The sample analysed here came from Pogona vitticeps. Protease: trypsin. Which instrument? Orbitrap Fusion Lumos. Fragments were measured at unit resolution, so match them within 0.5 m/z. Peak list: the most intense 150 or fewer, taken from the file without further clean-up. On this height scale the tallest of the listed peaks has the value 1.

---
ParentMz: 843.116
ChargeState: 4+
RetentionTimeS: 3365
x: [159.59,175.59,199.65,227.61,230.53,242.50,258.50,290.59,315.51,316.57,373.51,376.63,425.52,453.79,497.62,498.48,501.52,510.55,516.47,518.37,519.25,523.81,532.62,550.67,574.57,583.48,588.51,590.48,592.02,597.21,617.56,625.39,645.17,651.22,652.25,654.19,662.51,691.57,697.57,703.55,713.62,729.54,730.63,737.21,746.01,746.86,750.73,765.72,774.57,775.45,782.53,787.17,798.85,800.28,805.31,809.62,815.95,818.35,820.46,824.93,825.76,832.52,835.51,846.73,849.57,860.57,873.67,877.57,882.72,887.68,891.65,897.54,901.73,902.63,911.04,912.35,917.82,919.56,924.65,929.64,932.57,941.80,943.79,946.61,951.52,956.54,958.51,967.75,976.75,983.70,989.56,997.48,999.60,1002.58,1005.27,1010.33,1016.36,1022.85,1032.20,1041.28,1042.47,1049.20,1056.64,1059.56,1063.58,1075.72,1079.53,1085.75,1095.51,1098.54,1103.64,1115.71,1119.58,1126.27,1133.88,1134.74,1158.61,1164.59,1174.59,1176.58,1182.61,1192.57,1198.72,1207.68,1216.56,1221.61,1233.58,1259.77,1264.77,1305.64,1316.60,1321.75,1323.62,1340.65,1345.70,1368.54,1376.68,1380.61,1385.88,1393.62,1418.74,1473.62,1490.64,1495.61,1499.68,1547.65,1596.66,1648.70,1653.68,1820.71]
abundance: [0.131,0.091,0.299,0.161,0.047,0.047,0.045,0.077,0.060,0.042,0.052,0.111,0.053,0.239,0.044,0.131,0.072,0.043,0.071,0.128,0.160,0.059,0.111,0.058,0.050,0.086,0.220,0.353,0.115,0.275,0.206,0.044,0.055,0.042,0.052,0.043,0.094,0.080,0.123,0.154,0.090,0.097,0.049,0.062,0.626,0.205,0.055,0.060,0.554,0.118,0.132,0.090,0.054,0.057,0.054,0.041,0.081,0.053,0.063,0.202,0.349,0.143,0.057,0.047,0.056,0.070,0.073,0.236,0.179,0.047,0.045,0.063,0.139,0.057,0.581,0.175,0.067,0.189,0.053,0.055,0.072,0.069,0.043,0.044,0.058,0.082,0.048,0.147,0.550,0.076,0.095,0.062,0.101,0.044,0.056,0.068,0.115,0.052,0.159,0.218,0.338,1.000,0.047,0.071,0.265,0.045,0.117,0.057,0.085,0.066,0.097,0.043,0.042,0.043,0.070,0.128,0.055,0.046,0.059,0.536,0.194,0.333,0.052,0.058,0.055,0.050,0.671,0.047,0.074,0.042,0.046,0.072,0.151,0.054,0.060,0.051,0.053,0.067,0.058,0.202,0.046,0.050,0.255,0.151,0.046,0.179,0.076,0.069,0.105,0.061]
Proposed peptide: ILPGSMKDNFWEMGDTGPC[Carbamidomethyl]GPC[Carbamidomethyl]SEIHYDR
ID confidence: 0.99
Monoisotopic mass: 3368.4359 Da
Share of listed intensity explained: 39%
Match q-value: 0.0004
Source protein: Alanine--tRNA ligase (AARS1, A0A6J0V5X3)
Position in protein: 207-235
Species: Pogona vitticeps
Residues the ladder does not order: I1-P3, G4-D8, H26-R29
Fragment assignments:
  590.48 y4
  703.55 y5
  832.52 y6
  919.56 y7
  1079.53 y8
  1176.58 y9
  1233.58 y10
  617.56 y10^2+
  1393.62 y11
  697.57 y11^2+
  1490.64 y12
  746.01 y12^2+
  1547.65 y13
  774.57 y13^2+
  1648.70 y14
  824.93 y14^2+
  882.72 y15^2+
  1820.71 y16
  911.04 y16^2+
  976.75 y17^2+
  1041.28 y18^2+
  1207.68 y20^2+
  1264.77 y21^2+
  1016.36 y26^3+
  956.54 b9
  1103.64 b10
  1418.74 b12
  912.35 b16^2+
  1158.61 y9-18
  1216.56 y10-17
  1473.62 y12-17
  815.95 y14-18^2+
  1032.20 y18-18^2+